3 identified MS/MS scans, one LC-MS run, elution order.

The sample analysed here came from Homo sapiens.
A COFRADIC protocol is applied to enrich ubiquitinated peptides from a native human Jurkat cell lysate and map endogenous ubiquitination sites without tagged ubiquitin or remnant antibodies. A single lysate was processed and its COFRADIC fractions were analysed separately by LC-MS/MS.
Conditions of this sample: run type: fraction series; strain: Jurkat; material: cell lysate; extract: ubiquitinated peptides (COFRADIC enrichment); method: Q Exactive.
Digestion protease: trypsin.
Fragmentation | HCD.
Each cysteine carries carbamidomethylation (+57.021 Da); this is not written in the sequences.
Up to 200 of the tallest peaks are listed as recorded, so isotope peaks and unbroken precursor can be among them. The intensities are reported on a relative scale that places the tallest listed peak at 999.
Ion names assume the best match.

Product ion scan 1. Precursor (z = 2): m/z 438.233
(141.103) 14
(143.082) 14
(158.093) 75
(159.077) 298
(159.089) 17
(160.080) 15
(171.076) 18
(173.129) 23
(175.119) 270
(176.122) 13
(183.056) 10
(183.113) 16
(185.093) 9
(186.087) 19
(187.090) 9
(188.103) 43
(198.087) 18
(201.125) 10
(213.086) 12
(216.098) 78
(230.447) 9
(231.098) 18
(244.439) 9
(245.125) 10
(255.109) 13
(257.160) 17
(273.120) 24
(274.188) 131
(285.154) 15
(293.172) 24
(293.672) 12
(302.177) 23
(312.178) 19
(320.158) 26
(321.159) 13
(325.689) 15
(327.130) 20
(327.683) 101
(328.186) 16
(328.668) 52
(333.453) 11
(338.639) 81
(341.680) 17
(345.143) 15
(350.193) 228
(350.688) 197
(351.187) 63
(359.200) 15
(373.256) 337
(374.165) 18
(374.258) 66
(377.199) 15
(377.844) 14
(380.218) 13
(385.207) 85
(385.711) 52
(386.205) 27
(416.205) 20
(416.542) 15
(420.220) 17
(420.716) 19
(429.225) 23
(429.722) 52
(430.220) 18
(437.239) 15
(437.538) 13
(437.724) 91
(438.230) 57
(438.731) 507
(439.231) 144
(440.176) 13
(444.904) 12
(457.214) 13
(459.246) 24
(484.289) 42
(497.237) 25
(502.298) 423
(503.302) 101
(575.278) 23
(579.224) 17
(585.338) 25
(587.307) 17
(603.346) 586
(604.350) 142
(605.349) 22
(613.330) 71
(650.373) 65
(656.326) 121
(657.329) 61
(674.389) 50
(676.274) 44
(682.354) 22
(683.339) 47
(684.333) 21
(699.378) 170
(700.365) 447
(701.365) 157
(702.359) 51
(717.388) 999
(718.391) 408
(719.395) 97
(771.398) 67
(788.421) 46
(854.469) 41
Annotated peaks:
* 158.093 = y1-NH3
* 159.077 = b2
* 160.080 = b2 iso1
* 175.119 = y1
* 176.122 = y1 iso1
* 186.087 = internal-AN
* 188.103 = internal-NT-CO
* 198.087 = internal-NT-H2O
* 213.086 = internal-TQ[+0.9840]-H2O
* 216.098 = internal-NT
* 231.098 = internal-TQ[+0.9840]
* 245.125 = a3
* 255.109 = b3-H2O
* 257.160 = y2-NH3
* 273.120 = b3
* 274.188 = y2
* 293.172 = y5-H2O++
* 293.672 = y5-H2O++ iso1
* 302.177 = y5++
* 327.130 = internal-NTQ[+0.9840]-H2O
* 328.186 = internal-Q[+0.9840]VV
* 345.143 = internal-NTQ[+0.9840]
* 350.193 = y6-H2O++
* 350.688 = y6-NH3++
* 351.187 = y6-NH3++ iso1
* 359.200 = y6++
* 373.256 = y3
* 374.165 = b4
* 374.258 = y3 iso1
* 386.205 = y7-NH3++
* 429.225 = p-H2O++
* 429.722 = p-NH3++
* 430.220 = p-NH3++ iso1
* 438.230 = p++
* 484.289 = y4-H2O
* 502.298 = y4
* 503.302 = y4 iso1
* 585.338 = y5-H2O
* 603.346 = y5
* 604.350 = y5 iso1
* 605.349 = y5 iso2
* 683.339 = b7-H2O
* 699.378 = y6-H2O
* 700.365 = y6-NH3
* 701.365 = y6-NH3 iso1
* 717.388 = y6
* 718.391 = y6 iso1
* 719.395 = y6 iso2
* 771.398 = y7-NH3
* 788.421 = y7
Suggested sequence: SANTQ[+0.9840]VVR (prob. 0.99)

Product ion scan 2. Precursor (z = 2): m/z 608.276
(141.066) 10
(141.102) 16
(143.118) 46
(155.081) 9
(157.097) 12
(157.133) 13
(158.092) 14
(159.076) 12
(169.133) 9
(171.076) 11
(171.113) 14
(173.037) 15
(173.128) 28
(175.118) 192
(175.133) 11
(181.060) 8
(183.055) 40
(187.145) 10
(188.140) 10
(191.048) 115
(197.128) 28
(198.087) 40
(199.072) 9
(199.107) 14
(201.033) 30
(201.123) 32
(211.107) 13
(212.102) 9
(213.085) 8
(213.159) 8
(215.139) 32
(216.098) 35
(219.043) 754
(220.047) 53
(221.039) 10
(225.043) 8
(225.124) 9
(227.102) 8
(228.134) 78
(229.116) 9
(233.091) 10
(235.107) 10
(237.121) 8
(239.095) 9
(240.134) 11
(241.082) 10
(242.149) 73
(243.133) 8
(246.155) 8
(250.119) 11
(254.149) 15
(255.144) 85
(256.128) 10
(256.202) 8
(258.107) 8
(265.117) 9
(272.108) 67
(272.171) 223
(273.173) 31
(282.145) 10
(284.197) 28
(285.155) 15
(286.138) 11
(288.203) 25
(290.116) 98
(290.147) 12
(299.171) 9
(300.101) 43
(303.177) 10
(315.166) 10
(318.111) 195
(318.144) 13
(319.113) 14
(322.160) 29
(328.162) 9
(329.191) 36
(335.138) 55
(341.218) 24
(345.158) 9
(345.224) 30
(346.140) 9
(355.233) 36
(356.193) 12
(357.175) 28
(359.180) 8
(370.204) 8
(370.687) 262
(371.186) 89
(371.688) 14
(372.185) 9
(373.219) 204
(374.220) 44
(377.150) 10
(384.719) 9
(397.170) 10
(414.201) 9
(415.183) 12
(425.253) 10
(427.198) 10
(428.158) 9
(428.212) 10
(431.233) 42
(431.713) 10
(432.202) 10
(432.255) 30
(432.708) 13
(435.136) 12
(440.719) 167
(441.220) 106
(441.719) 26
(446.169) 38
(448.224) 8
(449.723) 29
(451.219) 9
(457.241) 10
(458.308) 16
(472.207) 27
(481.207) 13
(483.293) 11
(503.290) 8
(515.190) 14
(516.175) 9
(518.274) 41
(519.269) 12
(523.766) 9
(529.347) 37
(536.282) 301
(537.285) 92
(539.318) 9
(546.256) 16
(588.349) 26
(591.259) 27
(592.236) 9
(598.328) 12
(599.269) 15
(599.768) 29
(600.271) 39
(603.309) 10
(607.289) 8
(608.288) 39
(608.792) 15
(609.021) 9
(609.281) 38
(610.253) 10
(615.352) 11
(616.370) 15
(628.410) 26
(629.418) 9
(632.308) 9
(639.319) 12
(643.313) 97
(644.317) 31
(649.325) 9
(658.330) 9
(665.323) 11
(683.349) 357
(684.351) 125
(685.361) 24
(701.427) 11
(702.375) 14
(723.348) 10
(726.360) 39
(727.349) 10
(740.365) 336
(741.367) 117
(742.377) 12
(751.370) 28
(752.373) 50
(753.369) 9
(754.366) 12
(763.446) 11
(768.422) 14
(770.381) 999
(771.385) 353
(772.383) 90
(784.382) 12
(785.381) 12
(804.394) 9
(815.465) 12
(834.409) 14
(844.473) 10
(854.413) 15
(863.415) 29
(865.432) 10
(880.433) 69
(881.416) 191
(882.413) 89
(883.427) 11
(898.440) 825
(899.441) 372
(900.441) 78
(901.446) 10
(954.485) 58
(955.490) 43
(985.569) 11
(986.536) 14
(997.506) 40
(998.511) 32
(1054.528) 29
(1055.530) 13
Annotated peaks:
* 157.097 = internal-GV
* 158.092 = y1-NH3
* 171.113 = internal-TP-CO
* 175.118 = y1
* 198.087 = internal-QS-H2O
* 199.107 = internal-TP
* 216.098 = internal-QS
* 228.134 = internal-VQ
* 235.107 = internal-SF
* 237.121 = internal-YT-CO
* 255.144 = y2-NH3
* 265.117 = internal-YT
* 272.171 = y2
* 273.173 = y2 iso1
* 285.155 = internal-GVQ
* 315.166 = internal-VQS
* 356.193 = y3-NH3
* 372.185 = internal-GVQS
* 373.219 = y3
* 374.220 = y3 iso1
* 428.158 = b4-NH3
* 440.719 = y7-H2O++
* 441.220 = y7-H2O++ iso1
* 441.719 = y7-H2O++ iso2
* 449.723 = y7++
* 515.190 = b5-NH3
* 518.274 = y4-H2O
* 536.282 = y4
* 537.285 = y4 iso1
* 599.269 = p-NH3++
* 599.768 = p-NH3++ iso1
* 600.271 = p-NH3++ iso2
* 683.349 = y5
* 684.351 = y5 iso1
* 752.373 = y6-H2O
* 753.369 = y6-H2O iso1
* 770.381 = y6
* 771.385 = y6 iso1
* 772.383 = y6 iso2
* 880.433 = y7-H2O
* 881.416 = y7-NH3
* 882.413 = y7-NH3 iso1
* 898.440 = y7
* 899.441 = y7 iso1
* 900.441 = y7 iso2
* 901.446 = y7 iso3
* 997.506 = y8
* 998.511 = y8 iso1
* 1054.528 = y9
* 1055.530 = y9 iso1
Suggested sequence: CGVQSFYTPR via the M+1 peak (prob. 0.90)

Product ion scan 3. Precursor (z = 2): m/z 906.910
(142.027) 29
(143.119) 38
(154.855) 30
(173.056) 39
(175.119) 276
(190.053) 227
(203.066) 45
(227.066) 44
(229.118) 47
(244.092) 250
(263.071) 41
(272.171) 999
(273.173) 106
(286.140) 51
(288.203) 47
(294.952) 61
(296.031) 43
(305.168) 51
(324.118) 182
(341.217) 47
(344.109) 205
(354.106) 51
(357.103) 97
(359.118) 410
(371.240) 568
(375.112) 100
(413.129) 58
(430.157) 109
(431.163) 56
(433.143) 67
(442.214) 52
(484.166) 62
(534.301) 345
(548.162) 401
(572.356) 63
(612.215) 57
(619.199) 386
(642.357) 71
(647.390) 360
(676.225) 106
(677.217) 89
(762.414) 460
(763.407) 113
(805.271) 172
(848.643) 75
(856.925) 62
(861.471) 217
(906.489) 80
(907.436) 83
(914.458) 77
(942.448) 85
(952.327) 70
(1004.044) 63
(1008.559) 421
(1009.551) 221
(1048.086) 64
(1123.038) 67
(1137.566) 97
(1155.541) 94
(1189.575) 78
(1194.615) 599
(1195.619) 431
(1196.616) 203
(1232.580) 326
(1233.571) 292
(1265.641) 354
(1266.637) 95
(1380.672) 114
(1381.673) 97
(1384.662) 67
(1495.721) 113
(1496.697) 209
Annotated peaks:
* 175.119 = y1
* 229.118 = internal-DL
* 244.092 = internal-DAG
* 272.171 = y2
* 273.173 = y2 iso1
* 371.240 = y3
* 433.143 = b3
* 534.301 = y4
* 647.390 = y5
* 676.225 = b6
* 762.414 = y6
* 805.271 = b7
* 861.471 = y7
* 952.327 = b8
* 1008.559 = y8
* 1194.615 = y10
* 1195.619 = y10 iso1
* 1196.616 = y10 iso2
* 1265.641 = y11
* 1266.637 = y11 iso1
* 1380.672 = y12
* 1381.673 = y12 iso1
Suggested sequence: [+43.0058]-M[+15.9949]QNDAGEFVDLYVPR (prob. 0.90)